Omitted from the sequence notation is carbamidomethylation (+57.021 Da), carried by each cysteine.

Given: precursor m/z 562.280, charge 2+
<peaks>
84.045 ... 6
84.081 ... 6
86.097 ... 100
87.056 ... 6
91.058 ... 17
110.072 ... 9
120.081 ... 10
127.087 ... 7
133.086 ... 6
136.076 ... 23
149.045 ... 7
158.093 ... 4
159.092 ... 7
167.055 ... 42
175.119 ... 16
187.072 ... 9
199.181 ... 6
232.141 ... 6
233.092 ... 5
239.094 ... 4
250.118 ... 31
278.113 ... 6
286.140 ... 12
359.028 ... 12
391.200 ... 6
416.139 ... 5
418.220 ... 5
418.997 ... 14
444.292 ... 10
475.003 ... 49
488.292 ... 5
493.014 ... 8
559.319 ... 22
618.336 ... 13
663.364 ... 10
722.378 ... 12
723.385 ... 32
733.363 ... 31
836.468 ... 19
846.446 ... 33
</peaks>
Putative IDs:
  NYLDSIGWR [confident]
PTMs: none
Share of listed intensity explained: 45%
Cleavages seen: 5 of 8
Neutral mass: 1122.545 Da
Order not shown by the fragments: N1-Y2, S5-I6, G7-W8
Marked peaks: imm. L/I = 86.097 | a1 = 87.056 | imm. Y = 136.076 | y1-NH3 = 158.093 | imm. W = 159.092 | y1 = 175.119 | a2 = 250.118 | b2 = 278.113 | b3 = 391.200 | y3 = 418.220 | y5 = 618.336 | y6 = 733.363 | y7 = 846.446

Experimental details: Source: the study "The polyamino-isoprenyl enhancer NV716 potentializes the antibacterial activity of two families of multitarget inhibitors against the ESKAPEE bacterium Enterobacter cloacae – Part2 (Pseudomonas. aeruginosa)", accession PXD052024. Species sampled: Pseudomonas aeruginosa BWHPSA046. Experimental condition: strain: PAO1; material: total cell lysate; extract: streptavidin enrichment of desthiobiotin-clicked proteins. Cleaved with trypsin. Source instrument: Q Exactive Plus. Peaks come from MaxQuant's processed lists, in which most multiply charged fragments are given as 1+.